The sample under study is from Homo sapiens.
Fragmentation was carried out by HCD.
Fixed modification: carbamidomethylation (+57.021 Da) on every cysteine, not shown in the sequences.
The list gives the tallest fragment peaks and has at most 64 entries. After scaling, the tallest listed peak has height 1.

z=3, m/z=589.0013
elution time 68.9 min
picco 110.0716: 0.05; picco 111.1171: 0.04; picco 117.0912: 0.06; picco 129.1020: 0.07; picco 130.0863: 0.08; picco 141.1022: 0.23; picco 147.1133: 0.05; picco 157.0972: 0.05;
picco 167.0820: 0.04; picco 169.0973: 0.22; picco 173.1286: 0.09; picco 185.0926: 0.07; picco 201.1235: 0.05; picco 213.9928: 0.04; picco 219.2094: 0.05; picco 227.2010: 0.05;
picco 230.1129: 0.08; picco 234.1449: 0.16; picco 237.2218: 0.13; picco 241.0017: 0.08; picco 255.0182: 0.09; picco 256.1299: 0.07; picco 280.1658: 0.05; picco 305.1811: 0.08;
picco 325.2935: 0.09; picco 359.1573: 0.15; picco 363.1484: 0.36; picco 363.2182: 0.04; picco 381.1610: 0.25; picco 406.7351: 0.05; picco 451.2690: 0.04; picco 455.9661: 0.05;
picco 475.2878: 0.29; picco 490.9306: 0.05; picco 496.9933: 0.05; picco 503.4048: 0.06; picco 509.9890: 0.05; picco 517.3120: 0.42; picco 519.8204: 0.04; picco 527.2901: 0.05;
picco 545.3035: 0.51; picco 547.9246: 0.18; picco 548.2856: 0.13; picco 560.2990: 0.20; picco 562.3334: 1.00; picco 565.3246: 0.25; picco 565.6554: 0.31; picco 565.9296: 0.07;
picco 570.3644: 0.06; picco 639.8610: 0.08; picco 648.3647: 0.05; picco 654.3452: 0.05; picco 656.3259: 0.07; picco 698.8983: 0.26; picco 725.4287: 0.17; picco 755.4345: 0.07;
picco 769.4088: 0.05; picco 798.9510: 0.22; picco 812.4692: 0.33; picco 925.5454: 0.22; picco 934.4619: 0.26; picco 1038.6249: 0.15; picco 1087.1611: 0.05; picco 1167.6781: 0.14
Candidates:
1) APSLTQEILSHLGLASK, 0.99
Modified residues: none; Calculated monoisotopic mass: 1763.9781 Da; Precursor mass error: +2.2 ppm; Share of listed intensity explained: 46%; Bond coverage: 14 of 16; From protein: Annexin A9 (ANXA9, O76027); Organism: Homo sapiens; Order taken from the database: H11-L12, G13-L14
Annotation: y8 812.4692, y16+++ 13C 565.6554, y5 475.2878, y13++ 698.8983, y16+++ 565.3246, a2 141.1022, y9 925.5454, y15++ 798.9510, b2 169.0973, y7 725.4287, y2 234.1449, y10 1038.6249, int(TQE) 359.1573, y11 1167.6781, y12-NH3++ 639.8610, y3 305.1811, y1-NH3 130.0863, y14++ 755.4345, int(PSLTQE) 656.3259, b3 256.1299, y1-H2O 129.1020, y6-H2O 570.3644, y1 147.1133, y12++ 648.3647, imm(H) 110.0716, y8++ 406.7351, y4-NH3++ 201.1235, y10++ 519.8204, int(ILSH) 451.2690, y7++ 363.2182